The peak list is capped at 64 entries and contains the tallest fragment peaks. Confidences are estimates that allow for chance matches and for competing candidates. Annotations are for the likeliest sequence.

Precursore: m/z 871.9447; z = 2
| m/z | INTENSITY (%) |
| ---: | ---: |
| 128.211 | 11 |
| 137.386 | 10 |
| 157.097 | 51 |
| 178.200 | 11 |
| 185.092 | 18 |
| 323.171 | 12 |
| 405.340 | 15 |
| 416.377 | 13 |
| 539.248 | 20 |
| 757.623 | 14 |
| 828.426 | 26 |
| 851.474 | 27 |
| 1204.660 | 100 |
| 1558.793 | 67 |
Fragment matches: 157.097: a2; 185.092: b2; 323.171: int(PPQ); 539.248: b5; 828.426: y14^2; 851.474: y7; 1204.660: y10; 1558.793: y13
Plausible peptides:
1. SPPQEPQQPEHVTIR 0.90
Mass error: +0.1 ppm
Backbone bonds with an ion: 4 of 14
Neutral mass: 1741.875 Da

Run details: Organisms in this study: Spodoptera frugiperda and Trichoplusia ni. Recorded for this sample: strain: High Five; material: cells; extract: tryptic peptides, high pH reversed-phase prefractionated; method: MaxQuant Andromeda peak list, HCD FTMS. Digestion: trypsin. Peaks come from MaxQuant's processed lists, in which most multiply charged fragments are given as 1+.